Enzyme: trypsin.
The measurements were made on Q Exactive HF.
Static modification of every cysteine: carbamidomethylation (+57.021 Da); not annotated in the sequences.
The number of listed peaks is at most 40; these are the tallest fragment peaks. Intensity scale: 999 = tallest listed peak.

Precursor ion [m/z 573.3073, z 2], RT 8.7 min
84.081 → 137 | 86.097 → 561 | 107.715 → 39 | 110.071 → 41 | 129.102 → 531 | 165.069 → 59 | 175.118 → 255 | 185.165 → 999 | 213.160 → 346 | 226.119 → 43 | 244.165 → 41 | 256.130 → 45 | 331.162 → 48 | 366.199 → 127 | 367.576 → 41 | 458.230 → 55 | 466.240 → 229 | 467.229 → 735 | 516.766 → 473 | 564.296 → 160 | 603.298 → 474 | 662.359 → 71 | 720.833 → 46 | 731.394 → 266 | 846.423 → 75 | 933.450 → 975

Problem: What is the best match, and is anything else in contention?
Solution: IVSDKHYQR (0.99)

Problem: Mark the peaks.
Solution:
m/z 84.081: immonium K-NH3
m/z 86.097: immonium L/I
m/z 110.071: immonium H
m/z 175.118: y1
m/z 185.165: a2
m/z 213.160: b2
m/z 331.162: internal SDK
m/z 366.199: y5^2
m/z 458.230: y7-H2O^2
m/z 466.240: y3
m/z 467.229: y7^2
m/z 516.766: y8^2
m/z 564.296: p-H2O^2
m/z 603.298: y4
m/z 662.359: b6-H2O
m/z 731.394: y5
m/z 846.423: y6
m/z 933.450: y7

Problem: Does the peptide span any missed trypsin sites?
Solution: 1; cleavage was missed after K5.

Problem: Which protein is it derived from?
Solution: Aldehyde dehydrogenase domain-containing protein (100113596, A0A7M7QFQ1), residues 440 to 448.